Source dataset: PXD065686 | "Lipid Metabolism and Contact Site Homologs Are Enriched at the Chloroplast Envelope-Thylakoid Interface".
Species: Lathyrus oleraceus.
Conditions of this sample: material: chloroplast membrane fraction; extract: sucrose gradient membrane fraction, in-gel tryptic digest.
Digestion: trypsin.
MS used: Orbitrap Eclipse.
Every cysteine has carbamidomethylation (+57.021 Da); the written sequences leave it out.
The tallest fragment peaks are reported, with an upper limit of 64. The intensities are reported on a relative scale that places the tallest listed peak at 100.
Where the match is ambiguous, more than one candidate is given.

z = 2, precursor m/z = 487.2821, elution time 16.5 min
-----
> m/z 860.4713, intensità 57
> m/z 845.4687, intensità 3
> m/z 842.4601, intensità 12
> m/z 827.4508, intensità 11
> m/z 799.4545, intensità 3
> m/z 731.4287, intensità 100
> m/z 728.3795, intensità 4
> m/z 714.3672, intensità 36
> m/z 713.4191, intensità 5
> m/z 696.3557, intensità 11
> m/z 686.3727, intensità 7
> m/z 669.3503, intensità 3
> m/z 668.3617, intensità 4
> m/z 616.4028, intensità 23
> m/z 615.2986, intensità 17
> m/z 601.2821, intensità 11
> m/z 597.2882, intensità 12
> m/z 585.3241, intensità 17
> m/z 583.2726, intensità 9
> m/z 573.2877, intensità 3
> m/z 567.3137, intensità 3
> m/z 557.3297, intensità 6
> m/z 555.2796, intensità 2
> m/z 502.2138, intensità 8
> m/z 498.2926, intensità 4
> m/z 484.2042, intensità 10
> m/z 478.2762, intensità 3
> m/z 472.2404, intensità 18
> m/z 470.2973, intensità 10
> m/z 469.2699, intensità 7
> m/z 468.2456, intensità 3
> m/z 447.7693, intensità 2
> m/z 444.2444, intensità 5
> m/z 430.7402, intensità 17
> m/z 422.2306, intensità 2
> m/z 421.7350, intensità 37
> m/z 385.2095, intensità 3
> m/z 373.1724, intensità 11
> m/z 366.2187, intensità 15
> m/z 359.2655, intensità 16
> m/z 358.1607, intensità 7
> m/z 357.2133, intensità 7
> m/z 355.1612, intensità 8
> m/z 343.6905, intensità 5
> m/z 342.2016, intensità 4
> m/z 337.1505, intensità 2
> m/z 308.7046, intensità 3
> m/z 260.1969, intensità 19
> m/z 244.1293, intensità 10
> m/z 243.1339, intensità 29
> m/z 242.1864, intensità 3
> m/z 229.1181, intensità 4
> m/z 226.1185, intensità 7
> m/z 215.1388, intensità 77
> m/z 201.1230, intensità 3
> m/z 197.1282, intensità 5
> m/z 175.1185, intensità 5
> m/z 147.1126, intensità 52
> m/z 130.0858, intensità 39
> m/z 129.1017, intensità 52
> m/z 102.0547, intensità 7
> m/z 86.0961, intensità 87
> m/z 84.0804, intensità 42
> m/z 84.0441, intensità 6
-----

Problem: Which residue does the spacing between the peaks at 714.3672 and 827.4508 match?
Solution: The residue matching the gap of 113.0836 is leucine or isoleucine (L/I), residue mass 113.0841.

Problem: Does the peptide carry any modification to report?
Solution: Modifications to report: none.

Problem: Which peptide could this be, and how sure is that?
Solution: LEDKEVLK [0.99]

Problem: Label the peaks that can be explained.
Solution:
84.0441  immonium E-H2O
84.0804  immonium K-NH3
86.0961  immonium L/I
102.0547  immonium E
129.1017  y1-H2O
130.0858  y1-NH3
147.1126  y1
201.1230  internal-EV-CO
215.1388  a2
229.1181  internal-EV
242.1864  y2-H2O
243.1339  b2
244.1293  internal-DK
260.1969  y2
308.7046  y5++
342.2016  internal-EVL
355.1612  internal-EDK-H2O
357.2133  y6-H2O++
358.1607  b3
359.2655  y3
366.2187  y6++
373.1724  internal-EDK
421.7350  y7-H2O++
422.2306  y7-NH3++
430.7402  y7++
468.2456  b4-H2O
470.2973  y4-H2O
472.2404  internal-DKEV
478.2762  p-H2O++
502.2138  internal-EDKE
597.2882  b5-H2O
615.2986  b5
616.4028  y5
686.3727  a6
696.3557  b6-H2O
713.4191  y6-H2O
714.3672  b6
731.4287  y6
799.4545  a7
827.4508  b7
842.4601  y7-H2O
860.4713  y7

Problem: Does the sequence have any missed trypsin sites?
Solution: 1, located after K4.

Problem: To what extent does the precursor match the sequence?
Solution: That is an error of +0.5 ppm, since the calculated m/z is 487.2819.

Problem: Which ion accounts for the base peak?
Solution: m/z 731.4287 is labelled y6, which refers to the last 6 residues (DKEVLK), charge 1+.

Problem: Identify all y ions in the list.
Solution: y1, y2, y3, y5, y6 and y7.